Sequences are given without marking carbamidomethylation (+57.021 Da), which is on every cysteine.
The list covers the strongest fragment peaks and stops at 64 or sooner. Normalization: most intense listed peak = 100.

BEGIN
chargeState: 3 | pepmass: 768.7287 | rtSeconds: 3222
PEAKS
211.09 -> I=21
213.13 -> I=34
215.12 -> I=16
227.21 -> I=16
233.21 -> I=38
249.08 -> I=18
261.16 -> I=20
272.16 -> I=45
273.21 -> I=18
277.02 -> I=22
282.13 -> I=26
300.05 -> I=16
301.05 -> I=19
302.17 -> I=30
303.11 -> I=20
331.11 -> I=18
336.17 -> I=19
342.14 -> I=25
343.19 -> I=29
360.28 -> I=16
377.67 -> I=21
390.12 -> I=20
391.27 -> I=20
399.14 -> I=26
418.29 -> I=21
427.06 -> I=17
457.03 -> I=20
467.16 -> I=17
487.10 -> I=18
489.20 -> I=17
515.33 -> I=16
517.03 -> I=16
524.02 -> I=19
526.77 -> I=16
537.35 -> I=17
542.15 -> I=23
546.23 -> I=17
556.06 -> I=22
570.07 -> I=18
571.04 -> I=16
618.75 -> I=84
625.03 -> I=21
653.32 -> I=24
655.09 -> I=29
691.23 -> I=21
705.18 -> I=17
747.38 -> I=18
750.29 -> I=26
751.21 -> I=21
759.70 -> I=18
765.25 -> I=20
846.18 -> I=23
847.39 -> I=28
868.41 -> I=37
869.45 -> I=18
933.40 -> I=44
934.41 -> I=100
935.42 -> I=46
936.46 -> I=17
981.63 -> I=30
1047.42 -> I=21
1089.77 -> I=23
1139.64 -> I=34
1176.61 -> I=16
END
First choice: IFSHGTLM[+15.9949]FDSAIDHVVSALK
Chance of being right: 99%
Mods: oxidation on M8; Monoisotopic mass: 2303.1620 Da; Precursor mass error: +1.0 ppm; Explained intensity: 19%; Bonds covered: 8 of 20; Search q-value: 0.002; From protein: Lipoate-protein ligase LplJ (lplJ, O07608); Taxon: Bacillus subtilis; Precursor neutral mass: 2303.164 Da; Order not fixed by the main ion series: I1-F2, S3-G5, T6-D10, D14-V17, A19-K21
Interpreted peaks: a2 233.21 | b2 261.16 | y3 331.11 | y4 418.29 | b4-H2O 467.16 | y10++ 526.77 | b5 542.15 | b12-H2O++ or y18+++ 653.32 | y8 868.41 | y8 M+1 869.45 | y9 981.63 | y11 1139.64

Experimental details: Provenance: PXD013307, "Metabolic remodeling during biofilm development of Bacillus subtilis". Organism(s): Bacillus subtilis subsp. subtilis NCIB 3610 = ATCC 6051 = DSM 10. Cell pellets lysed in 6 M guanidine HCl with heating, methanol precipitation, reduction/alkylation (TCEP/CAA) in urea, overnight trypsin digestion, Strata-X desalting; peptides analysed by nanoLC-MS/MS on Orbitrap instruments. Recorded for this sample: strain: NCIB 3610; material: pellicle biofilm cells; time: 28 h. The protease used was trypsin. Ion dissociation was performed by HCD. Fragment tolerance: 0.5 m/z.